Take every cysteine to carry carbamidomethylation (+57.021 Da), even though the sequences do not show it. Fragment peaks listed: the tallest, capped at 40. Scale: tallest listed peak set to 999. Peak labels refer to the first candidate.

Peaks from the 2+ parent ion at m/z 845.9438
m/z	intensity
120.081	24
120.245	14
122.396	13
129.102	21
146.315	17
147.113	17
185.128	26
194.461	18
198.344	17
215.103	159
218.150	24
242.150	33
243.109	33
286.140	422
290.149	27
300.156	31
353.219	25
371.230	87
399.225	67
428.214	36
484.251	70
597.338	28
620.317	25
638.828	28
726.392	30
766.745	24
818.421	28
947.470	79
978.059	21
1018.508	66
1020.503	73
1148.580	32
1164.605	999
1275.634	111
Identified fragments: [(1164.605, "y10"), (286.140, "b3"), (215.103, "b2"), (1275.634, "y11-NH3"), (371.230, "a4"), (484.251, "y4"), (399.225, "b4"), (428.214, "internal-DALQ"), (242.150, "internal-LQ"), (243.109, "internal-QN"), (300.156, "internal-DAL"), (597.338, "y5"), (185.128, "internal-AL"), (218.150, "y2"), (129.102, "y1-H2O"), (147.113, "y1")]
Suggested sequence: VDALQPVQNELHEAK
Match confidence: secure
Chemical formula: C73H119N21O25
Mass error: +2.6 ppm
Explained intensity: 79%
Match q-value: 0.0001
Source protein: Mitotic spindle assembly checkpoint protein MAD1 (LOC113504159, A0A7E5WPQ0)
Species: Trichoplusia ni
Observed mass: 1689.873 Da
Order not fixed by the main ion series: V1-D2, P6-E10, H12-E13

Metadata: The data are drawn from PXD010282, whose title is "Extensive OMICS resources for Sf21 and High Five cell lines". The study's record names Spodoptera frugiperda and Trichoplusia ni. Experimental condition: strain: High Five; material: cells; extract: tryptic peptides, high pH reversed-phase prefractionated; method: MaxQuant Andromeda peak list, HCD FTMS. Protease for the digest: trypsin. Note that fragments of known charge are reported as if singly charged.